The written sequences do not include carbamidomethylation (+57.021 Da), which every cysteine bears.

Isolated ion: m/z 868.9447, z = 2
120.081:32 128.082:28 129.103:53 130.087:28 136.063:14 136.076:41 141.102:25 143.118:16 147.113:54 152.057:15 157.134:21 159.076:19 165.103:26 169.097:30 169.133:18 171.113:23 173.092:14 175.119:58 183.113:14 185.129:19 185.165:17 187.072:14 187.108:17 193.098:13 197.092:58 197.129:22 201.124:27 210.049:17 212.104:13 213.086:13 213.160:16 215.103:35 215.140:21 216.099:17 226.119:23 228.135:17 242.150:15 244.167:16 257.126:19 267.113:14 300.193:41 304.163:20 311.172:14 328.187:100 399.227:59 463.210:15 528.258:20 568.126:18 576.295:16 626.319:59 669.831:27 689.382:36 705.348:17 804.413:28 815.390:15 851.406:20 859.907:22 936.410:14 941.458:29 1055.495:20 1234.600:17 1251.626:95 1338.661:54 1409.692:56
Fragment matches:
175.119 → y(1)
463.210 → y(3)
576.295 → y(4)
689.382 → y(5)
804.413 → y(6)
941.458 → y(7)
1055.495 → y(8)
528.258 → y(8)^2
1251.626 → y(10)
626.319 → y(10)^2
1338.661 → y(11)
669.831 → y(11)^2
1409.692 → y(12)
705.348 → y(12)^2
215.103 → b(2)
328.187 → b(3)
399.227 → b(4)
1234.600 → y(10)-17
197.092 → b(2)-18
187.108 → a(2)
300.193 → a(3)
157.134 → internal AI-28
159.076 → internal AS
169.133 → internal PV-28
185.129 → internal AI
197.129 → internal PV
311.172 → internal PVN
Top candidate: [+42.0106]-TAIASPVNHDIICQR
Est. probability: 99%
Could also be: none found
Mods: acetylation on the N-terminus
Formula: C73H121N23O24S
Theoretical neutral mass: 1735.8676 Da
Error: +4.2 ppm
Explained intensity: 55%
From protein: EF-hand domain-containing protein (CELE_F43C9.2, Q20358)
Protein positions: 2-16
Taxon: Caenorhabditis elegans

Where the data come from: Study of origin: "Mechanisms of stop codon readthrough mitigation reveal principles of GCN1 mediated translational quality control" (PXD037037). The study's record names Caenorhabditis elegans and Homo sapiens. The proteins were cleaved with trypsin. Recorded with HCD fragmentation (instrument: Q Exactive HF).